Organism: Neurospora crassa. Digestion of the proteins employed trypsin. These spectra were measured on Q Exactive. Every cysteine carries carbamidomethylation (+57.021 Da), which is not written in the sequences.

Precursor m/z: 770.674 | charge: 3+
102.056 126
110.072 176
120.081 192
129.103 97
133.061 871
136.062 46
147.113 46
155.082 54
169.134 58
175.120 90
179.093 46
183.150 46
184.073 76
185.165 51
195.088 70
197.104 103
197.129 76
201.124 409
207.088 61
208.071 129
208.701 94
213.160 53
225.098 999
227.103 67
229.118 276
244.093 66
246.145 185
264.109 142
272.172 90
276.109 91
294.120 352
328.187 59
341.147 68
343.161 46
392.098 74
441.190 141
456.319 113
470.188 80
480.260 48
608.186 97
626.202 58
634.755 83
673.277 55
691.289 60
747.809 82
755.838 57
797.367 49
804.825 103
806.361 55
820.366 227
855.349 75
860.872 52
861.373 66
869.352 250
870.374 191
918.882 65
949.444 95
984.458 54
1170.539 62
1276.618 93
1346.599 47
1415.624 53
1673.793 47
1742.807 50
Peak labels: 133.061 (y1+ +N) | 246.145 (y2+ +I) | 225.098 (b2+ +SH) | 392.098 (b3+ +S[+79.9663]) | 626.202 (b5+ +FS) | 634.755 (b10++) | 747.809 (b12++ +PE) | 804.825 (b13++ +N) | 869.352 (b14++ +E) | 918.882 (b15++ +V) | 229.118 (y2-NH3+) | 343.161 (y3-H2O+) | 207.088 (b2-H2O+) | 294.120 (b3-H3PO4+) | 441.190 (b4-H3PO4+) | 608.186 (b5-H2O+) | 691.289 (b6-H3PO4+) | 1170.539 (b10-H3PO4+) | 755.838 (b13-H3PO4++) | 820.366 (b14-H3PO4++) | 197.104 (a2+) | 185.165 (int. VL-CO) | 213.160 (int. VL) | 227.103 (int. PE) | 244.093 (int. EN) | 328.187 (int. VLD) | 341.147 (int. PEN) | 470.188 (int. EPEN) | 480.260 (int. PRPE) | 102.056 (imm(E)) | 110.072 (imm(H)) | 120.081 (imm(F))
Putative peptide: SHS[+79.9663]FSYPRPEPENEVLDIN (0.98)
Matched intensity: 66%; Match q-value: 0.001; Taxon: Neurospora crassa; Neutral mass: 2309.000 Da; Peptide ends: one end was not made by the enzyme